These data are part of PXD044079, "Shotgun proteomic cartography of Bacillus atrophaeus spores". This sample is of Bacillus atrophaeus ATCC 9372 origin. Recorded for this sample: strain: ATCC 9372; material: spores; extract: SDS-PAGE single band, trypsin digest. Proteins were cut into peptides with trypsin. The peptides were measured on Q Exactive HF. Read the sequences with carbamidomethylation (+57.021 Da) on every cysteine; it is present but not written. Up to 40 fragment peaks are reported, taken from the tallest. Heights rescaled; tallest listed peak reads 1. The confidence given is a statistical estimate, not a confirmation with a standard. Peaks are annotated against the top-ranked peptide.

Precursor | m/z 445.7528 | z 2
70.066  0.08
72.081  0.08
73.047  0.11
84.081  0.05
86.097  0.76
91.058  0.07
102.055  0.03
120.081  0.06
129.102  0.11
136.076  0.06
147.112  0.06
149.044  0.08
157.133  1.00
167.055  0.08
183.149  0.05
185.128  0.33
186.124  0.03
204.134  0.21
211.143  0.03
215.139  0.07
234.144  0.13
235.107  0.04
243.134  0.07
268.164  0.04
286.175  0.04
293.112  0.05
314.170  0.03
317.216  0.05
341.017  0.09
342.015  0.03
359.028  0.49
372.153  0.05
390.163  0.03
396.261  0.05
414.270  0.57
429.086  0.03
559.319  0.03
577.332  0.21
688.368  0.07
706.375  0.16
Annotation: 70.066 is immonium P | 84.081 is immonium K-NH3 | 86.097 is immonium L/I | 102.055 is immonium E | 129.102 is y1-H2O | 136.076 is immonium Y | 147.112 is y1 | 157.133 is a2 | 183.149 is int. PL-CO | 185.128 is b2 | 186.124 is y2-H2O | 204.134 is y2 | 211.143 is int. PL | 215.139 is int. LE-CO | 243.134 is int. LE | 268.164 is int. PLG | 286.175 is a3 | 293.112 is int. EY | 314.170 is b3 | 317.216 is y3 | 372.153 is int. EYP-H2O | 390.163 is int. EYP | 396.261 is y4-H2O | 414.270 is y4 | 577.332 is y5 | 688.368 is y6-H2O | 706.375 is y6
Candidate sequences:
#1 ALEYPLGK | very strong
Modified residues: none | Bonds covered: 6 of 7 | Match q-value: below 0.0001 | Source protein: Spore photoproduct lyase (BATR1942_04730, A0ABM5LVC8) | Location: 16-23 | Order taken from the database: A1-L2